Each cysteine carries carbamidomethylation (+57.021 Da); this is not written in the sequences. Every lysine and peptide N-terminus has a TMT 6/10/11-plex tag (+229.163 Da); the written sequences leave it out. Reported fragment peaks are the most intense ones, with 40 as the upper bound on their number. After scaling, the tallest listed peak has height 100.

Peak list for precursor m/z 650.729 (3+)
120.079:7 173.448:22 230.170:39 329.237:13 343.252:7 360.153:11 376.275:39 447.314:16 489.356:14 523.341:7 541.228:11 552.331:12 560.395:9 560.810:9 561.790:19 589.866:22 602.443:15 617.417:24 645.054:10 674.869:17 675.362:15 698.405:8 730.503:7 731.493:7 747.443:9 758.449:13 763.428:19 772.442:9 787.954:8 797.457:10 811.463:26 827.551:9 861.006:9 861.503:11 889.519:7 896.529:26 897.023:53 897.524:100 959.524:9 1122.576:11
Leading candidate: not identified

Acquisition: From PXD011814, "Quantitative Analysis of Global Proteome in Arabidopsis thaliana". Biological source: Arabidopsis thaliana. Sample details: material: seedling. The peptides come from proteins digested with trypsin. These are HCD spectra acquired on Q Exactive.